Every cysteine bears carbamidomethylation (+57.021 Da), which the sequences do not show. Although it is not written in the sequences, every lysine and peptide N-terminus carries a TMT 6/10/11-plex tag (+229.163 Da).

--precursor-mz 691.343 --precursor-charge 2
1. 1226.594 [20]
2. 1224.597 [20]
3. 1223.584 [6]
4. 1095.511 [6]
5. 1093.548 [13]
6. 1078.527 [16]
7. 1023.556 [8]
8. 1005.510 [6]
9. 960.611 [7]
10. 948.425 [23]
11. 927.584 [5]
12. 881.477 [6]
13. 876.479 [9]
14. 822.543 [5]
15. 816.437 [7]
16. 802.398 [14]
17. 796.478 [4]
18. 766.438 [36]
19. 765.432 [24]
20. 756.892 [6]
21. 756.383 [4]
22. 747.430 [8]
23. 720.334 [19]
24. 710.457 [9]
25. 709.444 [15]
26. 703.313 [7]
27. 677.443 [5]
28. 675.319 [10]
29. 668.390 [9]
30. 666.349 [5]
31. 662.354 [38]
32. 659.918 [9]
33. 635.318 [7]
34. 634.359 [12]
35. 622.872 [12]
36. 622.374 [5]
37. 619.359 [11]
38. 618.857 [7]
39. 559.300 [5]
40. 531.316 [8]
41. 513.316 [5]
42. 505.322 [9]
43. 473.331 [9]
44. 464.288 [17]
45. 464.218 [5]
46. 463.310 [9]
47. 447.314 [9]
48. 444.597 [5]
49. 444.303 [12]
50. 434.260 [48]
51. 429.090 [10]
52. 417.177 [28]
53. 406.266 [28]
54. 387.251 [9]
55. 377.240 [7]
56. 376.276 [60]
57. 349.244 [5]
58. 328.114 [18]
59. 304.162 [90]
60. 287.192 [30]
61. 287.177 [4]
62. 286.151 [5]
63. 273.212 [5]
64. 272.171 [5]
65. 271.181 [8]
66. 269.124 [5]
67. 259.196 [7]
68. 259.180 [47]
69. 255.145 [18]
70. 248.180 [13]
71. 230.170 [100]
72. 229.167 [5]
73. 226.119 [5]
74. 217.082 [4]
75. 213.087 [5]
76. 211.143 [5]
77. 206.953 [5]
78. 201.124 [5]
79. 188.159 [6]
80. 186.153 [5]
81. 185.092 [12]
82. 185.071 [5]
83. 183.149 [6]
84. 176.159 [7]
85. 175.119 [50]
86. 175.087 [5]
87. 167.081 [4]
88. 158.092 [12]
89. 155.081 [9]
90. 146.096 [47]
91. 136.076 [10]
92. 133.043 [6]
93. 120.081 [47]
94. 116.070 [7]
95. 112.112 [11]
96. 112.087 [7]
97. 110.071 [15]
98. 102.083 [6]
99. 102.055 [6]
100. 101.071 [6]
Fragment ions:
175.119,y1 +R
304.162,y2 +E
720.334,y6
948.425,y8 +PM
287.192,b1 +G
434.260,b2 +F
531.316,b3 +P
662.354,b4 +M
1078.527,b8
158.092,y1-NH3
286.151,y2-H2O
259.196,a1
406.266,a2
634.359,a4
417.177,PGFD internal
102.055,imm(E)
112.087,imm(R-NH3)
120.081,imm(F)
230.170,tag ion
Putative peptide: GFPMPGFDER, 0.99
Mods: only the fixed ones; Chemical formula: C60[13C]4H93N14[15N]O17S; Calculated monoisotopic mass: 1380.6699 Da; Share of listed intensity explained: 41%; Order taken from the database: P5-D8

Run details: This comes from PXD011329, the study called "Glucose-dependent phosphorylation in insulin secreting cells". The material is from Rattus norvegicus. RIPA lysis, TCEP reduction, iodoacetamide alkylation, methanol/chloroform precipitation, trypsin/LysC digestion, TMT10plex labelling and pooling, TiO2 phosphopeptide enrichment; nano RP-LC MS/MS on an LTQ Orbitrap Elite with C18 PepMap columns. Sample conditions: strain: INS-1E; material: cell lysate; medium: Krebs-Ringer bicarbonate HEPES buffer; multiplexed conditions: high glucose 16.7 mM and low glucose 2.5 mM at 5, 30 and 60 min. Peptides were produced with trypsin as the protease. The instrument was LTQ Orbitrap Elite.